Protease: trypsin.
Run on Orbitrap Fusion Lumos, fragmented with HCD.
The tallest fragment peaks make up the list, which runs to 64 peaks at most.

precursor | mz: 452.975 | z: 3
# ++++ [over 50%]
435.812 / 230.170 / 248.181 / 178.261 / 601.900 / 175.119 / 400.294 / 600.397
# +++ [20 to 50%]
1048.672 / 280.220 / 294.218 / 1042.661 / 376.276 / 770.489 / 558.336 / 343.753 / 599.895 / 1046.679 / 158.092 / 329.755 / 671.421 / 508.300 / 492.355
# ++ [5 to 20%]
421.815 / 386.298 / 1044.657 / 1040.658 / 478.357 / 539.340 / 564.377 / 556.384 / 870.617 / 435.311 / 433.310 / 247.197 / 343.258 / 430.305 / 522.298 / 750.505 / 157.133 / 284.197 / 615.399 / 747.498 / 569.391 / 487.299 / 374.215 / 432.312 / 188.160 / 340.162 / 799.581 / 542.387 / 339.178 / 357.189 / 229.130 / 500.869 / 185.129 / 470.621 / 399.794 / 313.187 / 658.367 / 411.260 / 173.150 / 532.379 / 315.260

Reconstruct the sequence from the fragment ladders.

Precursor at m/z 452.975 and 3+, hence neutral mass 1355.903 Da.

For the y series, read from the C-terminus and start from water plus a proton (19.018):
y1 175.119: +156.101 = R
y3 374.215: +199.096 = perhaps A + Q (order unknown)
y4 487.299: +113.084 = L/I
y5 558.336: +71.037 = A
y6 671.421: +113.085 = L/I
y7 770.489: +99.068 = V
Intact peptide (MH+) less the final y ion: 586.42 = K(+229.16) with the terminal +229.16

Take a proton (1.007) as the start and read the b series from the N-terminus:
b(n) 799.581: +798.574 = residues left unassigned
b(n) 870.617: +71.036 = A

These steps get as far as [TMT6plex]-K[TMT6plex]VLAL[199.096]R, leaving the gaps open. L stands for leucine or isoleucine, which have the same mass.

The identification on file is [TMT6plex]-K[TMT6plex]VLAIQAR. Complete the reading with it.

Gap 199.096 -> QA (199.096)
Total: 1355.902 Da calculated, 1355.903 Da from the precursor.

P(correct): 99%
What each peak is:
ion	m/z
b4++	435.81
intact tag	230.17
y1+	175.12
b3++	400.29
b1++	294.22
y7+	770.49
y5+	558.34
b2++	343.75
y1-NH3+	158.09
y6+	671.42
b5++	492.36
b6++	556.38
b4+	870.62
int(VLA)	284.20
y4+	487.30
y3+	374.22
b3+	799.58
y3-NH3+	357.19
y2-NH3+	229.13
int(AIQ)	313.19